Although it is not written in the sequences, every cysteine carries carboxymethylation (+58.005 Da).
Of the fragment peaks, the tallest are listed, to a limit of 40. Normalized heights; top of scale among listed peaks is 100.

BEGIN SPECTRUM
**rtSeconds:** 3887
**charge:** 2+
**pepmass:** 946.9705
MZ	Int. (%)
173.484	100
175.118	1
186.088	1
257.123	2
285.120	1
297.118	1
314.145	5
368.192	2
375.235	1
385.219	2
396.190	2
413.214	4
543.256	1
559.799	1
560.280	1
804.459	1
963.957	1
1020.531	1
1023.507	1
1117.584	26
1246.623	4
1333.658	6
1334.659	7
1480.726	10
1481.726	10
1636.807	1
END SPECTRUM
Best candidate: NAAGVFSEPSESTGAITVR [confident]
PTMs: none; Molecular formula: C80H129N23O30; Monoisotopic mass: 1891.9276 Da; Mass error: -0.6 ppm; Explained intensity: 46%; Backbone bonds with an ion: 11 of 18; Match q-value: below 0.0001
What each peak is:
175.118,y(1)
186.088,b(2)
257.123,b(3)
297.118,b(4)-NH3
314.145,b(4)
375.235,y(3)
385.219,a(5)
396.190,b(5)-NH3
413.214,b(5)
543.256,b(6)-NH3
560.280,b(6)
804.459,y(8)
1020.531,y(10)
1117.584,y(11)
1246.623,y(12)
1333.658,y(13)
1334.659,y(13) isotope
1480.726,y(14)
1481.726,y(14) isotope
1636.807,y(16)

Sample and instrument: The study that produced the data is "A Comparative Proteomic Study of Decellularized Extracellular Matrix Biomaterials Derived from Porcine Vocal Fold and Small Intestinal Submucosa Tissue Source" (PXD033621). The sample derives from Sus scrofa. Sample details: material: vocal fold; treatment: decellularized. Protease used: trypsin. The experiment used Orbitrap Fusion as its mass spectrometer.